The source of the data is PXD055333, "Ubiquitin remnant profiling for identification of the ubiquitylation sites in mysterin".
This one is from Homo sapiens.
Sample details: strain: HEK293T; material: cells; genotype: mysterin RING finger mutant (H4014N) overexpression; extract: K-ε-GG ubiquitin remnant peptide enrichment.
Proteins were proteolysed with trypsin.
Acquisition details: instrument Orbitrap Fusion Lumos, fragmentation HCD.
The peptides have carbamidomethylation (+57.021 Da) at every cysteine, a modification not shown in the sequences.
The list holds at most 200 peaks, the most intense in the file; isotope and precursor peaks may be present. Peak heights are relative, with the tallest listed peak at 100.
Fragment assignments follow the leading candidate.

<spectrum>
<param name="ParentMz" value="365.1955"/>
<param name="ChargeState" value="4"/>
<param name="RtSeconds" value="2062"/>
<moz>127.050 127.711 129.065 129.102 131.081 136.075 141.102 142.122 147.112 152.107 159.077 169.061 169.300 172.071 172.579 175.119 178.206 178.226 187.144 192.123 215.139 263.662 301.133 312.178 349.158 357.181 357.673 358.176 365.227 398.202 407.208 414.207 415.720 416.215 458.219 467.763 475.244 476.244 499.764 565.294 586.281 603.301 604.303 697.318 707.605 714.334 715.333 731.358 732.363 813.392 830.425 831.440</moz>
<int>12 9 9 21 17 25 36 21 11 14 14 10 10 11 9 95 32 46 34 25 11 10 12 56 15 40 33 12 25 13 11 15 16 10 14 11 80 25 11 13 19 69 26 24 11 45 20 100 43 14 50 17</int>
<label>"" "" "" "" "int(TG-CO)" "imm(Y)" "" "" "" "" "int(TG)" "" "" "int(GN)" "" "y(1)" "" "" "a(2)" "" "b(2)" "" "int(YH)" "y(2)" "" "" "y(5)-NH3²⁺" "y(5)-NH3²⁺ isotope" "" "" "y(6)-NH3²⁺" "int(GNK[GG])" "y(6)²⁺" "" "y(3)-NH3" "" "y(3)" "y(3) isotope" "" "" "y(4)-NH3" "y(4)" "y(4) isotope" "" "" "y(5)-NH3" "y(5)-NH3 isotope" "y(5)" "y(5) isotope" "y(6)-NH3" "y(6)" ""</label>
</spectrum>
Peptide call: LTGNK[GG]VQQYHR
Match confidence: secure, 99%
Mods: a diglycine remnant of ubiquitin on K5
Monoisotopic mass: 1456.7535 Da
Error: -0.4 ppm
Intensity explained: 65%
Backbone bonds with an ion: 7 of 10
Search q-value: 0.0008
From protein: Stalled ribosome sensor GCN1 (GCN1, Q92616)
Protein's organism: Homo sapiens
Measured neutral mass: 1456.753 Da
Residues whose order the peaks leave open: L1-T2, G3-K5